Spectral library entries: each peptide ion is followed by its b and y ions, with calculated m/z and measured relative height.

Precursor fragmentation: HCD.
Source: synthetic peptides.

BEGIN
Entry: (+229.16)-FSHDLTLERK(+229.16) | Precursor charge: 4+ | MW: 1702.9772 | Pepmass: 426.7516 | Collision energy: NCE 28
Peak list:
266.692/0.08 "y(2)^2+"
301.168/0.41 "b(3)^2+"
331.213/0.02 "y(3)^2+"
358.682/0.88 "b(4)^2+"
376.276/0.19 "y(1)"
377.239/0.06 "b(1)"
387.755/0.09 "y(4)^2+"
414.245/0.14 "y(8)^3+"
415.224/0.12 "b(5)^2+"
438.279/0.60 "y(5)^2+"
443.256/0.04 "y(9)^3+"
443.577/0.08 "b(9)^3+"
464.271/0.32 "b(2)"
465.748/0.06 "b(6)^2+"
494.821/0.73 "y(6)^2+"
552.335/1.00 "y(7)^2+"
586.811/0.01 "b(8)^2+"
601.330/0.02 "b(3)"
620.864/0.02 "y(8)^2+"
664.380/0.01 "y(9)^2+"
716.357/0.01 "b(4)"
END

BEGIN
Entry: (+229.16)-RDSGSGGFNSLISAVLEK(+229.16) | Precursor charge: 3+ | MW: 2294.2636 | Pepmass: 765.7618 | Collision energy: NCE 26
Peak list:
376.276/0.26 "y(1)"
505.318/0.47 "y(2)"
597.789/0.21 "b(10)^2+"
618.402/0.63 "y(3)"
654.331/0.63 "b(11)^2+"
710.873/1.00 "b(12)^2+"
717.471/0.37 "y(4)"
754.389/0.58 "b(13)^2+"
788.508/0.21 "y(5)"
789.907/0.63 "b(14)^2+"
839.442/0.79 "b(15)^2+"
875.540/0.53 "y(6)"
895.984/0.32 "b(16)^2+"
960.505/0.11 "b(17)^2+"
988.624/0.16 "y(7)"
END

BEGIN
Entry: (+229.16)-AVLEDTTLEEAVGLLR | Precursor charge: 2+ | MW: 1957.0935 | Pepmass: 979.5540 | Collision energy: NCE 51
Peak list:
175.119/0.42 "y(1)"
288.203/0.05 "y(2)"
301.207/1.00 "b(1)"
400.276/0.47 "b(2)"
401.287/0.06 "y(3)"
458.309/0.05 "y(4)"
513.360/0.24 "b(3)"
557.377/0.03 "y(5)"
628.414/0.07 "y(6)"
642.402/0.18 "b(4)"
757.429/0.33 "b(5)"
858.477/0.07 "b(6)"
959.525/0.07 "b(7)"
999.583/0.01 "y(9)"
1201.679/0.02 "y(11)"
END

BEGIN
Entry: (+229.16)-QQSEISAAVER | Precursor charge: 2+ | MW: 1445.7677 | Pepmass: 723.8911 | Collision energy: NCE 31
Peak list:
175.119/1.00 "y(1)"
358.229/0.60 "b(1)"
486.287/0.20 "b(2)"
702.362/0.60 "b(4)"
745.420/0.40 "y(7)"
815.446/0.20 "b(5)"
961.495/0.40 "y(9)"
973.515/0.20 "b(7)"
1044.552/0.40 "b(8)"
1089.553/0.60 "y(10)"
1143.621/0.20 "b(9)"
1272.663/0.60 "b(10)"
END

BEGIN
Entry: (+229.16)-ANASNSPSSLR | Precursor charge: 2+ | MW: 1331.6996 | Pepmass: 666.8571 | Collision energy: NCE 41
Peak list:
175.119/1.00 "y(1)"
288.203/0.07 "y(2)"
301.207/0.35 "b(1)"
415.250/0.37 "b(2)"
486.287/0.29 "b(3)"
559.320/0.13 "y(5)"
573.319/0.26 "b(4)"
646.352/0.16 "y(6)"
687.362/0.50 "b(5)"
760.395/0.09 "y(7)"
774.394/0.38 "b(6)"
847.427/0.12 "y(8)"
918.464/0.10 "y(9)"
1032.507/0.23 "y(10)"
1045.511/0.09 "b(9)"
END

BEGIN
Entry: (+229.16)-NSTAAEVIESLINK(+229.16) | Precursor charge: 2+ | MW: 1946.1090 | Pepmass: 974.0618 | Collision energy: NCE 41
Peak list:
344.213/0.44 "b(1)"
376.276/0.45 "y(1)"
431.245/0.33 "b(2)"
490.319/0.61 "y(2)"
532.293/0.45 "b(3)"
603.330/0.44 "b(4)"
603.403/0.16 "y(3)"
674.367/0.48 "b(5)"
716.487/0.11 "y(4)"
803.410/1.00 "b(6)"
902.478/0.57 "b(7)"
932.561/0.14 "y(6)"
1015.562/0.20 "b(8)"
1045.646/0.12 "y(7)"
1144.605/0.16 "b(9)"
1231.637/0.10 "b(10)"
1273.756/0.03 "y(9)"
1415.831/0.02 "y(11)"
1457.805/0.01 "b(12)"
END

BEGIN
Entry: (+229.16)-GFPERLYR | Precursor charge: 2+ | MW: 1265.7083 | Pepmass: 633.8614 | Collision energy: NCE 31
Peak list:
175.119/1.00 "y(1)"
287.192/0.32 "b(1)"
338.182/0.11 "y(2)"
408.732/0.42 "b(5)^2+"
417.235/0.11 "y(6)^2+"
434.260/0.74 "b(2)"
451.266/0.32 "y(3)"
465.274/0.16 "b(6)^2+"
490.769/0.05 "y(7)^2+"
546.806/0.21 "b(7)^2+"
607.367/0.16 "y(4)"
END

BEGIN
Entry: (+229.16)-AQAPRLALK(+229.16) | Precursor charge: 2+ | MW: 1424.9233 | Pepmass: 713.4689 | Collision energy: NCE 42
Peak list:
301.207/0.55 "b(1)"
376.276/0.71 "y(1)"
377.232/0.06 "b(5)^2+"
429.266/1.00 "b(2)"
463.821/0.17 "y(6)^2+"
469.293/0.06 "b(7)^2+"
489.360/0.24 "y(2)"
500.303/0.75 "b(3)"
525.835/0.02 "b(8)^2+"
560.397/0.25 "y(3)"
563.369/0.04 "y(8)^2+"
597.356/0.03 "b(4)"
673.481/0.23 "y(4)"
753.457/0.17 "b(5)"
926.635/0.13 "y(6)"
937.578/0.07 "b(7)"
997.672/0.07 "y(7)"
1050.662/0.08 "b(8)"
1125.731/0.07 "y(8)"
END

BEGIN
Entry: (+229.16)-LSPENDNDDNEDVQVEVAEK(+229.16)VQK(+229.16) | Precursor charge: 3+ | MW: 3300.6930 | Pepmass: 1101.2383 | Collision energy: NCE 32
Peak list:
343.254/0.67 "b(1)"
376.276/0.50 "y(1)"
430.286/1.00 "b(2)"
480.834/0.33 "y(4)^2+"
504.334/0.50 "y(2)"
580.874/0.33 "y(6)^2+"
603.403/0.33 "y(3)"
630.408/0.50 "y(7)^2+"
656.382/0.33 "b(4)"
694.929/0.33 "y(8)^2+"
744.464/0.17 "y(9)^2+"
808.493/0.33 "y(10)^2+"
858.027/0.83 "y(11)^2+"
885.452/0.50 "b(6)"
1037.083/0.50 "y(14)^2+"
1089.703/0.17 "y(5)"
1094.597/0.33 "y(15)^2+"
1114.521/0.33 "b(8)"
1160.740/0.50 "y(6)"
1209.132/0.33 "y(17)^2+"
1229.548/0.17 "b(9)"
1259.809/0.17 "y(7)"
1388.851/0.17 "y(8)"
END

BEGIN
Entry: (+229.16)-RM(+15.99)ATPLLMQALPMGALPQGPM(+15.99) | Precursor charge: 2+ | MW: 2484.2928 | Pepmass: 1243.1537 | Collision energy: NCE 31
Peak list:
166.053/0.03 "y(1)"
263.106/0.22 "y(2)"
320.127/0.31 "y(3)"
386.271/0.02 "b(1)"
448.186/0.03 "y(4)"
545.239/1.00 "y(5)"
658.323/0.08 "y(6)"
679.878/0.06 "b(10)^2+"
705.392/0.05 "b(4)"
736.420/0.08 "b(11)^2+"
786.381/0.02 "y(8)"
850.467/0.01 "b(13)^2+"
878.977/0.04 "b(14)^2+"
914.496/0.12 "b(15)^2+"
971.038/0.14 "b(16)^2+"
1014.475/0.14 "y(10)"
1028.612/0.04 "b(7)"
1083.594/0.02 "b(18)^2+"
1112.104/0.04 "b(19)^2+"
1159.653/0.02 "b(8)"
1471.833/0.06 "b(11)"
END

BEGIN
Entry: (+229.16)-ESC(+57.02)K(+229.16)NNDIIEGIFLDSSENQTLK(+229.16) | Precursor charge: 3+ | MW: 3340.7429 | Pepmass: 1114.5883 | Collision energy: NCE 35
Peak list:
359.213/0.06 "b(1)"
376.276/0.46 "y(1)"
489.360/0.17 "y(2)"
590.407/0.17 "y(3)"
596.313/0.04 "b(6)^2+"
653.827/1.00 "b(7)^2+"
710.369/0.39 "b(8)^2+"
718.466/0.08 "y(4)"
766.911/0.31 "b(9)^2+"
831.432/0.31 "b(10)^2+"
832.509/0.13 "y(5)"
859.943/0.69 "b(11)^2+"
916.485/0.28 "b(12)^2+"
961.552/0.11 "y(6)"
963.533/0.04 "b(4)"
990.019/0.13 "b(13)^2+"
1048.584/0.13 "y(7)"
1104.075/0.09 "b(15)^2+"
1135.616/0.17 "y(8)"
1250.643/0.20 "y(9)"
1306.646/0.11 "b(7)"
1363.727/0.09 "y(10)"
1419.730/0.04 "b(8)"
1510.795/0.07 "y(11)"
END